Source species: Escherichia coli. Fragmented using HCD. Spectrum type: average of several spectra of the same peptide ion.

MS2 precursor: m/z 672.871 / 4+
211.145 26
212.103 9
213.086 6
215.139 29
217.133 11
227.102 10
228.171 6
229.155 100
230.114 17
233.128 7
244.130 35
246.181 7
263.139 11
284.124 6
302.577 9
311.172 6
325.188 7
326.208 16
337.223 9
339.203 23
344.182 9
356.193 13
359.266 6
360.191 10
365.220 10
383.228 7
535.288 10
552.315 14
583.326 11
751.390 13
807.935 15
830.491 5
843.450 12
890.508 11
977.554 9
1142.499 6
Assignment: LGAN[Deamidated]PVPLQLAIGAEEHFTGVVDLVK, probability 55% or LGANPVPLQ[Deamidated]LAIGAEEHFTGVVDLVK, probability 5%
Too few site-determining ions to place the modification firmly.
Annotated peaks under the best match:
y2-NH3+: 229.155
PLQ internal: 339.203
y17-H2O++: 890.508
b6-H2O+: 535.288
y7++: 365.220
y9+: 977.554
y2+: 246.181
y3+: 359.266
AN[Deamidated]P internal: 284.124
y2-H2O+: 228.171
y8+: 830.491